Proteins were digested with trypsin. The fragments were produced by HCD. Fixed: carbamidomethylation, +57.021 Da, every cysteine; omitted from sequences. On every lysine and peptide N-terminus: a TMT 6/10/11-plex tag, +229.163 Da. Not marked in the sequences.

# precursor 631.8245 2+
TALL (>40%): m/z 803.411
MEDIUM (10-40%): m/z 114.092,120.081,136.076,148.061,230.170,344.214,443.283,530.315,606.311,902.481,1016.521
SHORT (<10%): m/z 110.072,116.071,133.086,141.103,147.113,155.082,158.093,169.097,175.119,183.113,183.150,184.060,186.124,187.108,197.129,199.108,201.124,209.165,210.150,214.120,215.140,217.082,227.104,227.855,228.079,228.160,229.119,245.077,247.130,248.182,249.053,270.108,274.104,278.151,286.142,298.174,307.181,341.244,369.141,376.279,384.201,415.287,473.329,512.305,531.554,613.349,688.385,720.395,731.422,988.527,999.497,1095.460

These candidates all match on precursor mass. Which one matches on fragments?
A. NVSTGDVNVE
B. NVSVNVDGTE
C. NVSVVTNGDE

A, namely NVSTGDVNVE. The counts of b and y ions that match are 9 for A, 4 for B and 4 for C.

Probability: 0.99
Fragment assignments:
- y1, 148.06
- VS-H2O internal, 169.10
- VN-CO internal, 186.12
- VS internal, 187.11
- VN internal, 214.12
- y2-H2O, 229.12
- intact tag, 230.17
- y2, 247.13
- TGD internal, 274.10
- b1, 344.21
- a2, 415.29
- b2, 443.28
- b3-H2O, 512.31
- b3, 530.32
- b4-H2O, 613.35
- b5, 688.39
- b6, 803.41
- b7, 902.48
- a8, 988.53
- b8-NH3, 999.50
- b8, 1016.52